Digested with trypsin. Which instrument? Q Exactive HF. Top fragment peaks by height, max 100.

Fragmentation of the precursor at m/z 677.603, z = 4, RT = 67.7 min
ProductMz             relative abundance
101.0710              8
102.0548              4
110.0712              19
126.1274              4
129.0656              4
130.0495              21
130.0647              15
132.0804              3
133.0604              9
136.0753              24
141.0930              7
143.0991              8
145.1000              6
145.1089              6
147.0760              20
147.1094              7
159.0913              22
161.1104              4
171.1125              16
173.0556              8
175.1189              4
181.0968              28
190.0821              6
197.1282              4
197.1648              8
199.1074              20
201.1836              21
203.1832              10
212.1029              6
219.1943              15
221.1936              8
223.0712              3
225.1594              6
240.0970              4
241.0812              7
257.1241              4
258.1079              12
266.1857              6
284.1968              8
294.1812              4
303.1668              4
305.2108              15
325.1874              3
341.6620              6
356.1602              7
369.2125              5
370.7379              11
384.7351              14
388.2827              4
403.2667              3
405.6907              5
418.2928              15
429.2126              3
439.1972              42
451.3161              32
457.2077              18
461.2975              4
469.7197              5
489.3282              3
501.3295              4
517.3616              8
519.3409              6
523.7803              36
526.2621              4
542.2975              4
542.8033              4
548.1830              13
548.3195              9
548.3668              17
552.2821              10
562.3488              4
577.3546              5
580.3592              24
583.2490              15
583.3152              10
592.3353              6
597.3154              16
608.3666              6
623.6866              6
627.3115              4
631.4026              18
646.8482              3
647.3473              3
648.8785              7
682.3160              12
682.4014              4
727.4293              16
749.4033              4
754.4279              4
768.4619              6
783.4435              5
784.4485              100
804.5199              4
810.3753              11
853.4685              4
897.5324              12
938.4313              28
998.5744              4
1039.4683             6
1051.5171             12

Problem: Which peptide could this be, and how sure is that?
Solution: [+304.2054]-LVGGHYDFVSGK[+304.2054]FETWEQ
Assignment confidence: very high, 99%

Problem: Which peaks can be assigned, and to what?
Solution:
Imm-Q 101.0710
Imm-E 102.0548
Imm-H 110.0712
y1-H2O 129.0656
y1-NH3 130.0495
Imm-Y 136.0753
y1 147.0760
Imm-W 159.0913
y2-H2O 258.1079
whole tag 305.2108
b5 2+ 384.7351
b1 418.2928
b2 517.3616
b7 2+ 523.7803
internal SGK[+304.2054] 577.3546
b8 2+ 597.3154
b12 3+ 623.6866
b4 631.4026
b9 2+ 646.8482
b9 2+ isotope 647.3473
b15 3+ 749.4033
b5 768.4619

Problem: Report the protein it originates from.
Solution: Carbonic anhydrase (CFC21_035559, A0A9R1F6H0), residues 242 to 259; number of other genes with the same peptide: 5.